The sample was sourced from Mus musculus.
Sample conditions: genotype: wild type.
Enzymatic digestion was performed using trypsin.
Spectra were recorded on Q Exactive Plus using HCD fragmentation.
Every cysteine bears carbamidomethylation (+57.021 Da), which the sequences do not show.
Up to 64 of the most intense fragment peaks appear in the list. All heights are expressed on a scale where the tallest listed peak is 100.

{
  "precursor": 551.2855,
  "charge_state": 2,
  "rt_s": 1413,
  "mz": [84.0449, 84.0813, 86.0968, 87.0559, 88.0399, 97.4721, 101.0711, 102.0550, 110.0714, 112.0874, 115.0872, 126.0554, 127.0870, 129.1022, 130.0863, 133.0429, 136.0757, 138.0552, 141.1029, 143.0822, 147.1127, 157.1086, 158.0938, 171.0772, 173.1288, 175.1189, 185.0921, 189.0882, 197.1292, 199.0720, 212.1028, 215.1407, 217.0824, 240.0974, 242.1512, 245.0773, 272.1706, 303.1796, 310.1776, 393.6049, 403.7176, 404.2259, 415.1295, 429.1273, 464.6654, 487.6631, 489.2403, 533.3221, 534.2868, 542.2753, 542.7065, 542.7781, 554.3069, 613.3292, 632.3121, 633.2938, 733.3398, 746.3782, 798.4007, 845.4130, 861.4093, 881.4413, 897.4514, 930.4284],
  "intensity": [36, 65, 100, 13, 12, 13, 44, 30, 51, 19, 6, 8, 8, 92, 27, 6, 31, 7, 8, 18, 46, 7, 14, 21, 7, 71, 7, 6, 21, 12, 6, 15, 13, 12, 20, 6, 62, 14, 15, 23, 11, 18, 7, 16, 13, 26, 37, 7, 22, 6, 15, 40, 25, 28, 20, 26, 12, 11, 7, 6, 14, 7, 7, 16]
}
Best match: RIVEN(deam)GQER 0.35 or anything else 0.65
Precursor neutral mass: 1100.556 Da
Explained peaks: E-H2O immonium (84.0449); L/I immonium (86.0968); Q immonium (101.0711); E immonium (102.0550); R-NH3 immonium (112.0874); y1-H2O+ (157.1086); y1-NH3+ (158.0938); y1+ (175.1189); y4+ (489.2403); p-H2O++ (542.2753); p-NH3++ (542.7781); b5+ (613.3292); b7+ (798.4007)